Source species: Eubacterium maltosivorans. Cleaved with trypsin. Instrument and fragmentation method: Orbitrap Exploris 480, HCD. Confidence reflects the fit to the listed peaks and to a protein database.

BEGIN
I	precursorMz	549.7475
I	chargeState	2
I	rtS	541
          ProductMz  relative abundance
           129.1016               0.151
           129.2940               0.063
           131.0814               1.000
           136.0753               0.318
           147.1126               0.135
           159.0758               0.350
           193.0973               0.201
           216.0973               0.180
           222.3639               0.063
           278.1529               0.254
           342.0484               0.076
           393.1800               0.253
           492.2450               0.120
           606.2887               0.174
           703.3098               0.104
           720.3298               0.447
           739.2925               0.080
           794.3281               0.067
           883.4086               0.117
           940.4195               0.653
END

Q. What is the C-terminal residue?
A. The residue is lysine (K).

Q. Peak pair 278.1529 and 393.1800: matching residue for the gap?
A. The residue mass of aspartate (D) is 115.0269, which matches the gap of 115.0271.

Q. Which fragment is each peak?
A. 147.1126 y1 +K | 278.1529 y2 +M | 393.1800 y3 +D | 492.2450 y4 +V | 606.2887 y5 +N | 720.3298 y6 +N | 883.4086 y7 +Y | 940.4195 y8 +G | 159.0758 b2 +SA | 216.0973 b3 +G | 129.1016 y1-H2O | 703.3098 y6-NH3 | 131.0814 a2 | 136.0753 Y immonium

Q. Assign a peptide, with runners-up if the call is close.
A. SAGYNNVDMK
P(correct): 0.99

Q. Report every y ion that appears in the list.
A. y1, y2, y3, y4, y5, y6, y7 and y8.

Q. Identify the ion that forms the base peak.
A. The ion a2 gives the peak at m/z 131.0814; it corresponds to the first 2 residues (SA), charge 1+, minus CO.